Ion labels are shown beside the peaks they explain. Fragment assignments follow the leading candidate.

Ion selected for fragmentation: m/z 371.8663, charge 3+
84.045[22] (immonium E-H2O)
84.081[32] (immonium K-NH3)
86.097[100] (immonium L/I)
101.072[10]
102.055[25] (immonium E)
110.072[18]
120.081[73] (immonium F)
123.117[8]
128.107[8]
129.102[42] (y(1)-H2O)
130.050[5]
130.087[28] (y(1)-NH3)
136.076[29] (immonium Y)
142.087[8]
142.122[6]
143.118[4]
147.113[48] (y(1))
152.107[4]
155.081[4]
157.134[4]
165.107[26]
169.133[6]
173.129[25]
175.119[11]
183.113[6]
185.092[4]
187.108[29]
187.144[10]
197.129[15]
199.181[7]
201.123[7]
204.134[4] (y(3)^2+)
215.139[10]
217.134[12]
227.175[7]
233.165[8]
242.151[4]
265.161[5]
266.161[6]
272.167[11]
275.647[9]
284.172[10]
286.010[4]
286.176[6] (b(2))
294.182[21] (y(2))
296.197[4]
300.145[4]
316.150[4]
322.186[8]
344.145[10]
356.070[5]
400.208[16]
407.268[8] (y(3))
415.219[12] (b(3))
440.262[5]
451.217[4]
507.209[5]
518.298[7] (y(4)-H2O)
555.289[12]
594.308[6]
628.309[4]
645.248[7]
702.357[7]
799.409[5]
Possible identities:
* VK(+58.01)EYELFK (about even, 60%)
Precursor neutral mass: 1112.577 Da

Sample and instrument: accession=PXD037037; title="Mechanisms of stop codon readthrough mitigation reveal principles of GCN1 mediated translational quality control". The study covers Caenorhabditis elegans and Homo sapiens. Protease used: trypsin. Instrument: Q Exactive HF, HCD.